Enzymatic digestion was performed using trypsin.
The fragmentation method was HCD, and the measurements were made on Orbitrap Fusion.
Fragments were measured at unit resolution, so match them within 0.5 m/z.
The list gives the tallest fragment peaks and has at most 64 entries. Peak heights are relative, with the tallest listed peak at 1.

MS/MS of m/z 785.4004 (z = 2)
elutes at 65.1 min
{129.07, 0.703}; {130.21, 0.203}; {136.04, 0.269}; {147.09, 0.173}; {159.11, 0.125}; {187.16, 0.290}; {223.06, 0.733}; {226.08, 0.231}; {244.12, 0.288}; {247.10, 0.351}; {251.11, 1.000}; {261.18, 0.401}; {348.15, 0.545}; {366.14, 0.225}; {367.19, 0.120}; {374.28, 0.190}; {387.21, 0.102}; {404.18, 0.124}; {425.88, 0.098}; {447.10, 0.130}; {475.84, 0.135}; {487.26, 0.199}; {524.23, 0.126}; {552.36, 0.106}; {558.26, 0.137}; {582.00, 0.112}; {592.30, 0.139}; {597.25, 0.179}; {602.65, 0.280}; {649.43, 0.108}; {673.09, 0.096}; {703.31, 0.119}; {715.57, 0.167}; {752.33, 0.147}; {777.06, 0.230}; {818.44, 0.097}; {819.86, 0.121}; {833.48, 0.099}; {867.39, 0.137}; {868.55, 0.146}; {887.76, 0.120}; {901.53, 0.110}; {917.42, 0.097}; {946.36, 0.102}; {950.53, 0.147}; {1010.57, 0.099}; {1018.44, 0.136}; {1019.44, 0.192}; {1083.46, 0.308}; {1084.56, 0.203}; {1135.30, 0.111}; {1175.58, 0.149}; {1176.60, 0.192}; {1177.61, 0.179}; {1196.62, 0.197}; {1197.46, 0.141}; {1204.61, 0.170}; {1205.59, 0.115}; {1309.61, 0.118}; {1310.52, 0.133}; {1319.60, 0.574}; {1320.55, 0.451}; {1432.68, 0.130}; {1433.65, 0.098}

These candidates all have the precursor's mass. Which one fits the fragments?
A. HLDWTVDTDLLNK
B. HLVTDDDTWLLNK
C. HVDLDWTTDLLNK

Select A (HLDWTVDTDLLNK). Matched fragment ions of the b and y series: 20 for A, 11 for B and 11 for C.

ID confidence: 0.99
Ions assigned: y1-H2O+ = 129.07 | y1+ = 147.09 | W immonium = 159.11 | a2+ = 223.06 | y2-NH3+ = 244.12 | b2+ = 251.11 | y2+ = 261.18 | b3-H2O+ = 348.15 | b3+ = 366.14 | y3+ = 374.28 | y4+ = 487.26 | a4+ = 524.23 | b4+ = 552.36 | y6+ = 703.31 | b6+ = 752.33 | y7+ = 818.44 | b7+ = 867.39 | y8+ = 917.42 | y9+ = 1018.44 | b9+ = 1083.46 | b9+ iso1 = 1084.56 | b10+ = 1196.62 | b10+ iso1 = 1197.46 | y10+ = 1204.61 | y10+ iso1 = 1205.59 | b11+ = 1309.61 | y11+ = 1319.60 | y11+ iso1 = 1320.55 | y12+ = 1432.68 | y12+ iso1 = 1433.65